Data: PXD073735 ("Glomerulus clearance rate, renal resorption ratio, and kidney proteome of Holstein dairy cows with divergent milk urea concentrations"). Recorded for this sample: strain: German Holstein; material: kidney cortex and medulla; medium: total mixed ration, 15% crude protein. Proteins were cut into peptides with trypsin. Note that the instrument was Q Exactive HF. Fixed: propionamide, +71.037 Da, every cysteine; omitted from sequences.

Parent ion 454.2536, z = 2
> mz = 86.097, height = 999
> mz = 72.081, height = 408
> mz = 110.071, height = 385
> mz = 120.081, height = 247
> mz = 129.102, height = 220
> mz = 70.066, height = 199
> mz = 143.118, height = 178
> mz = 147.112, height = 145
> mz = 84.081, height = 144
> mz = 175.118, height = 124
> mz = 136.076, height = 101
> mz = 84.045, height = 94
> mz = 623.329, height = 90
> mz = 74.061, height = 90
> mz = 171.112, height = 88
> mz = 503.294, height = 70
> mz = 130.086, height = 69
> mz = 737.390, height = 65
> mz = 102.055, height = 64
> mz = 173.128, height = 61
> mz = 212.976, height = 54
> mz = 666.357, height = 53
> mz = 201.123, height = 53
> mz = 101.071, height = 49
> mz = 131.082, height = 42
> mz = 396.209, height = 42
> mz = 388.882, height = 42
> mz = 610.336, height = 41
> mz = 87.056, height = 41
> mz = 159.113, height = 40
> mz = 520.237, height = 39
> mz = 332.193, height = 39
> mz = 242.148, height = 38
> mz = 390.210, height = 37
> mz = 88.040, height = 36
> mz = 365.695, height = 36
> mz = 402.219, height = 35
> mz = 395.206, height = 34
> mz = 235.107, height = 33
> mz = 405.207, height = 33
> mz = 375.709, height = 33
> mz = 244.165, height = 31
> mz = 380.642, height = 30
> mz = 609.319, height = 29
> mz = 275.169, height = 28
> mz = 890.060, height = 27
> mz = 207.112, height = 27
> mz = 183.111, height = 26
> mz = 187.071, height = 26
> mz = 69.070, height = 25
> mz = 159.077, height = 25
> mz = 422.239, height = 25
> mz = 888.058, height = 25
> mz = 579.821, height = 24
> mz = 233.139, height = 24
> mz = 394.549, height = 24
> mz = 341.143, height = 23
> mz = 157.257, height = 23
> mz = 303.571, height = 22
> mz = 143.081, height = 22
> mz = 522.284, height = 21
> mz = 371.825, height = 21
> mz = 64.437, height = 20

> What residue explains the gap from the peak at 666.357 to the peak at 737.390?
They sit 71.033 apart, and that matches alanine (A) (residue mass 71.037).

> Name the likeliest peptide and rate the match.
GLAYIQSR
Posterior probability: 0.98

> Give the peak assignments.
175.118: y1, 390.210: y3, 503.294: y4, 666.357: y5, 737.390: y6, 171.112: b2, 242.148: b3, 405.207: b4, 143.118: a2, 84.045: imm(Q-NH3), 86.097: imm(L/I), 101.071: imm(Q), 136.076: imm(Y)